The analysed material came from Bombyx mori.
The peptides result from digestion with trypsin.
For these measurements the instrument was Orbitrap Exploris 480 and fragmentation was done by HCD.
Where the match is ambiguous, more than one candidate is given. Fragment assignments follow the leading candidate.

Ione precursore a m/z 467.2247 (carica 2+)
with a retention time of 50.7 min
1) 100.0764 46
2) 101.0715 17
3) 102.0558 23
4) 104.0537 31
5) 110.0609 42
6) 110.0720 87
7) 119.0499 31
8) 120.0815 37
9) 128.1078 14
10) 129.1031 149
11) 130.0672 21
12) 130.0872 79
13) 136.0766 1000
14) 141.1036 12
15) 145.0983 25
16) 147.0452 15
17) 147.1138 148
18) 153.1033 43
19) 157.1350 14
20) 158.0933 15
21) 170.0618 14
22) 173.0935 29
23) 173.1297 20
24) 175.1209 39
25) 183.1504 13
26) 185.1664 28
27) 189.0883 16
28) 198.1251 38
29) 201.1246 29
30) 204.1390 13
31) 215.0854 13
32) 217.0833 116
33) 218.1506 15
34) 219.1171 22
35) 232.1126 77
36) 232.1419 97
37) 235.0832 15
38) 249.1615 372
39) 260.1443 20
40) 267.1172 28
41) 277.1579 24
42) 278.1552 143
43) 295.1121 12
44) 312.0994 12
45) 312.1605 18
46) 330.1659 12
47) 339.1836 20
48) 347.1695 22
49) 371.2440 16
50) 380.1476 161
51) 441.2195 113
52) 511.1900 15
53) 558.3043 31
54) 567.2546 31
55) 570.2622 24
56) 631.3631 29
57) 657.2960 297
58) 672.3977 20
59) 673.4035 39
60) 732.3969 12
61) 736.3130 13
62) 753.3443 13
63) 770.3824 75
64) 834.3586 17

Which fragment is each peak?
147.1138  y1 +K
278.1552  y2 +M
441.2195  y3 +Y
570.2622  y4 +E
657.2960  y5 +S
770.3824  y6 +I
277.1579  b2 +YI
129.1031  y1-H2O
130.0872  y1-NH3
260.1443  y2-H2O
249.1615  a2
173.1297  internal-IS-CO
189.0883  internal-SE-CO
201.1246  internal-IS
217.0833  internal-SE
267.1172  internal-YM-CO
295.1121  internal-YM
330.1659  internal-ISE
380.1476  internal-SEY
511.1900  internal-SEYM
102.0558  imm. E
104.0537  imm. M
136.0766  imm. Y

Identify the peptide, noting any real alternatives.
* YISEYMK (99%)

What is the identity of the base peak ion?
The peak at m/z 136.0766 is assigned to imm. Y, which represents the immonium ion of tyrosine.

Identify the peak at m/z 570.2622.
m/z 570.2622 is labelled y4, which refers to the last 4 residues (EYMK), charge 1+.

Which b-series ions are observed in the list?
b2.